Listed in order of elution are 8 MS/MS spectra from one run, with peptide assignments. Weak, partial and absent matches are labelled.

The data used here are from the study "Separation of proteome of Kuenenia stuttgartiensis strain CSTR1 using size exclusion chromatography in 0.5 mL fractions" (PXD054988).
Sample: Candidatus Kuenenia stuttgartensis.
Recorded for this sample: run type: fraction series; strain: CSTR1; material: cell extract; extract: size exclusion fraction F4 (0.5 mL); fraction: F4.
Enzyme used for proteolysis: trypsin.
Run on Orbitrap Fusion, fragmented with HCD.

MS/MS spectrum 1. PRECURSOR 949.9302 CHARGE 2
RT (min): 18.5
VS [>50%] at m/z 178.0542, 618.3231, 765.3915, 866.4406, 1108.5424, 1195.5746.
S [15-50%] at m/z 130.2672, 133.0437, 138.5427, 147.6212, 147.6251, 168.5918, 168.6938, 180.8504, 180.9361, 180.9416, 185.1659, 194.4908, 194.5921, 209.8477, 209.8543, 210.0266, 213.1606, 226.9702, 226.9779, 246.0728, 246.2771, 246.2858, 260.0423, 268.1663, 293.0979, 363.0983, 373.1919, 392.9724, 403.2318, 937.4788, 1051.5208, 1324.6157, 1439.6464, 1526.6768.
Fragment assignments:
mz,ion
403.2318,y4
618.3231,y7 +GSA
765.3915,y8 +F
866.4406,y9 +T
937.4788,y10 +A
1051.5208,y11 +N
1108.5424,y12 +G
1195.5746,y13 +S
1324.6157,y14 +E
1439.6464,y15 +D
1526.6768,y16 +S
213.1606,b2 +LV
373.1919,b3 +C(cam)
185.1659,a2
363.0983,internal-C(cam)SD
133.0437,imm. C(cam)
Candidate sequences:
- LVC(cam)SDESGNATFGSAANAK (99%)
PTMs: carbamidomethylation on C3; Bond coverage: 12 of 18; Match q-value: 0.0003; Protein match: Large ribosomal subunit protein bL21 (rplU, Q1PY03); Protein positions: 40-58; Termini: one end was not made by the enzyme; Stretches of unproven order: L1-V2, G13-A15, A16-K19

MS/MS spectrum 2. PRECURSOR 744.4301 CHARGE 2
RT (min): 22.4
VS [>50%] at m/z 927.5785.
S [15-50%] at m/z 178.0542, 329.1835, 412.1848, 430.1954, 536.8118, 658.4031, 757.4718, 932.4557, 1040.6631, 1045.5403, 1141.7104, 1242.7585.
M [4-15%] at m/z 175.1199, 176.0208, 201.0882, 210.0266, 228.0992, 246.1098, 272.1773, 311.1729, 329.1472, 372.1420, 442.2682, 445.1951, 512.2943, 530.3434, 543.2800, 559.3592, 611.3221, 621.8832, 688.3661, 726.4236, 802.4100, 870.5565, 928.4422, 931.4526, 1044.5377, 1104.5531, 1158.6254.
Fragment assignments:
mz,ion
175.1199,y1 +R
530.3434,y5
658.4031,y6 +Q
757.4718,y7 +V
870.5565,y8 +L
927.5785,y9 +G
1040.6631,y10 +I
1141.7104,y11 +T
1242.7585,y12 +T
621.8832,y12++
246.1098,b2 +(cam)-ST
228.0992,b2-H2O
329.1472,b3-H2O
430.1954,b4-H2O
543.2800,b5-H2O
Candidate sequences:
- (cam)-STTTIGLVQGLGKR (70%)

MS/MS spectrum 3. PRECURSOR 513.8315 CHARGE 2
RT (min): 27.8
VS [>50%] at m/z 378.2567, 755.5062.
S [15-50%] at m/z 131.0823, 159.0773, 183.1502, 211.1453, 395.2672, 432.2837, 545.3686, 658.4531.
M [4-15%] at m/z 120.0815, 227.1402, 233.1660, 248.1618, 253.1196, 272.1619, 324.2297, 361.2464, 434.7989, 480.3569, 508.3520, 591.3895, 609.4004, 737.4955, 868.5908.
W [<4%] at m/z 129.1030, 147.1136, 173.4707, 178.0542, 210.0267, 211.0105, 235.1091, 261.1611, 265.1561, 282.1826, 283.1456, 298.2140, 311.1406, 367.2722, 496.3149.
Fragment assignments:
mz,ion
147.1136,y1 +K
248.1618,y2 +T
361.2464,y3 +L
432.2837,y4 +A
545.3686,y5 +I
658.4531,y6 +L
755.5062,y7 +P
378.2567,y7++
868.5908,y8 +L
434.7989,y8++
159.0773,b2 +SA
272.1619,b3 +L
129.1030,y1-H2O
737.4955,y7-H2O
131.0823,a2
183.1502,internal-LP-CO
211.1453,internal-LP
282.1826,internal-ALP
298.2140,internal-LIA
324.2297,internal-LPL
395.2672,internal-ALPL
508.3520,internal-PLIAL
609.4004,internal-PLIALT
Candidate sequences:
- SALPLIALTK (99%)
PTMs: none; Bond coverage: 8 of 9; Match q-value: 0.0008; Protein match: S-layer protein (KsCSTR_09970, A0A6G7GLF5); Protein positions: 631-640; Termini: one end was not made by the enzyme; Stretches of unproven order: S1-A2

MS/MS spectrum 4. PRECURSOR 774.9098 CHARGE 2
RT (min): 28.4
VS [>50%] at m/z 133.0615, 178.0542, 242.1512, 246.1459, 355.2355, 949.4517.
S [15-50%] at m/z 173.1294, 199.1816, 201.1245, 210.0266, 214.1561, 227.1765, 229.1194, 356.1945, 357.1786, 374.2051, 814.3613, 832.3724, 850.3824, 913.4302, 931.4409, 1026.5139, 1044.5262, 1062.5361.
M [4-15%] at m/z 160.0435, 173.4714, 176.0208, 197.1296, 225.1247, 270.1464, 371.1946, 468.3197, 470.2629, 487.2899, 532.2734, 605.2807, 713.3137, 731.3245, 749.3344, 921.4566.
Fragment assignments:
mz,ion
133.0615,y1 +N
246.1459,y2 +L
374.2051,y3 +Q
487.2899,y4 +L
201.1245,b2 +VT
605.2807,b6
850.3824,b9 +STG
949.4517,b10 +V
1062.5361,b11 +I
229.1194,y2-NH3
356.1945,y3-H2O
357.1786,y3-NH3
470.2629,y4-NH3
270.1464,b3-H2O
371.1946,b4-H2O
832.3724,b9-H2O
931.4409,b10-H2O
1044.5262,b11-H2O
173.1294,a2
921.4566,a10
199.1816,internal-IL-CO
214.1561,internal-LQ-CO
227.1765,internal-IL
242.1512,internal-LQ
355.2355,internal-ILQ
468.3197,internal-ILQL
Candidate sequences:
- VTSTTDSTGVILQLN (95%)
PTMs: none; Bond coverage: 8 of 14; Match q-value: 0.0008; Protein match: S-layer protein (KsCSTR_09970, A0A6G7GLF5); Protein positions: 1177-1191; Termini: one end was not made by the enzyme; Stretches of unproven order: V1-T2, S3-D6, S7-G9

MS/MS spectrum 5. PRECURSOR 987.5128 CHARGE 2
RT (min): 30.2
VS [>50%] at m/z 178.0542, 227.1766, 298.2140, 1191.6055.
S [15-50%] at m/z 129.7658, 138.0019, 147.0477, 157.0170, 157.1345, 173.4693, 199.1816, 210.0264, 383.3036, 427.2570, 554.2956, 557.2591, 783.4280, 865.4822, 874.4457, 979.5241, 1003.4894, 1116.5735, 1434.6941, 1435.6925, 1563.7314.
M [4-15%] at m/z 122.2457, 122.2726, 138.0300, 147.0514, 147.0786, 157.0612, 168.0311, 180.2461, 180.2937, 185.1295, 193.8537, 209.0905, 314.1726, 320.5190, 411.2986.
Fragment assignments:
mz,ion
554.2956,y5
865.4822,y8 +PLT
979.5241,y9 +N
1191.6055,y11 +PD
1434.6941,y13 +NE
1563.7314,y14 +E
227.1766,b2 +II
298.2140,b3 +A
411.2986,b4 +I
783.4280,b7 +ENE
199.1816,a2
383.3036,a4
157.1345,internal-IA-CO
185.1295,internal-IA
314.1726,internal-AIE
427.2570,internal-IAIE
1435.6925,y13 isotope
Candidate sequences:
- IIAIENEPDNPLTHVELG (90%)
PTMs: none; Bond coverage: 8 of 17; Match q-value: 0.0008; Termini: one end was not made by the enzyme; Stretches of unproven order: N6-E7, P8-D9, P11-T13, H14-G18

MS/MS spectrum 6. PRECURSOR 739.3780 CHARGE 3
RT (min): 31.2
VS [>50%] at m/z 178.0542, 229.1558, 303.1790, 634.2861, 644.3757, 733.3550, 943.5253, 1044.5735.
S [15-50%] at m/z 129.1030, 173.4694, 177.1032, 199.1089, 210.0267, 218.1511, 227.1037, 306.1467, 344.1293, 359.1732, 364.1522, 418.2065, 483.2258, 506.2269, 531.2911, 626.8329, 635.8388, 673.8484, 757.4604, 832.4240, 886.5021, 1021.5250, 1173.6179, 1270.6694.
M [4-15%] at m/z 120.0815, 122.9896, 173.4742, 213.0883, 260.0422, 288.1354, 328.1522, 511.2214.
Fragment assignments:
mz,ion
303.1790,y3 +AGR
418.2065,y4 +D
531.2911,y5 +L
644.3757,y6 +L
757.4604,y7 +I
886.5021,y8 +E
943.5253,y9 +G
1044.5735,y10 +T
1173.6179,y11 +E
1270.6694,y12 +P
635.8388,y12++
306.1467,b2 +(cam)-FT
506.2269,b4 +AE
634.2861,b5 +Q
733.3550,b6 +V
832.4240,b7 +V
626.8329,y12-H2O++
288.1354,b2-H2O
359.1732,b3-H2O
177.1032,a1
199.1089,internal-PE-CO
227.1037,internal-PE
328.1522,internal-PET
120.0815,imm. F
Candidate sequences:
- (cam)-FTAEQVVNPETGEILLDAGR (75%)

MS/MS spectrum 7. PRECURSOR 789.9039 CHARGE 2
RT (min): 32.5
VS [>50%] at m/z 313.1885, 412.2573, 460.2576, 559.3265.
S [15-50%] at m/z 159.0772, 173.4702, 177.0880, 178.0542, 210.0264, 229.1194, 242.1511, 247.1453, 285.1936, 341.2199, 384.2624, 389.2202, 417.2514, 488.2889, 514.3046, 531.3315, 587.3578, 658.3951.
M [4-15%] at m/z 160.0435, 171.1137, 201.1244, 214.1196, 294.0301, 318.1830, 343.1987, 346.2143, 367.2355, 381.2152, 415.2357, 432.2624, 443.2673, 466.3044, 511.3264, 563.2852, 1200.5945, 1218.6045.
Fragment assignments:
mz,ion
177.0880,y2 +SA
229.1194,b2 +EV
1218.6045,b12
159.0772,y2-H2O
343.1987,y4-H2O
381.2152,b4-H2O
1200.5945,b12-H2O
201.1244,a2
Candidate sequences:
- EVIGLQDGFTTGLASA (60%)

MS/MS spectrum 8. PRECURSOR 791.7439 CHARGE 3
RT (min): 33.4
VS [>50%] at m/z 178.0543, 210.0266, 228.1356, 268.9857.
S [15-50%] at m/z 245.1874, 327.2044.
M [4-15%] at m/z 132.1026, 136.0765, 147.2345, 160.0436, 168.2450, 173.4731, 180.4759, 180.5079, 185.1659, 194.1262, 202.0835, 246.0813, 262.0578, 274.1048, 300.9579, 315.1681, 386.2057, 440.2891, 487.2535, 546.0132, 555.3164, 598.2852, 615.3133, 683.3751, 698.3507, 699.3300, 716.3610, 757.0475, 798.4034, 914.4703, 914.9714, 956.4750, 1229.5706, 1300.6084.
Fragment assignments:
mz,ion
132.1026,y1 +L
245.1874,y2 +I
228.1356,b2 +VQ
327.2044,b3 +V
440.2891,b4 +I
555.3164,b5 +D
683.3751,b6 +Q
798.4034,b7 +D
956.4750,b9 +SA
1229.5706,b12 +TGD
1300.6084,b13 +A
274.1048,internal-DSA
315.1681,internal-SNI
386.2057,internal-ASNI
Candidate sequences:
- VQVIDQDSATGDALTGATASNIIL (90%)
PTMs: none; Bond coverage: 11 of 23; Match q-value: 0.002; Protein match: S-layer protein (KsCSTR_09970, A0A6G7GLF5); Protein positions: 256-279; Termini: one end was not made by the enzyme; Stretches of unproven order: V1-Q2, S8-A9, T10-D12, L14-I22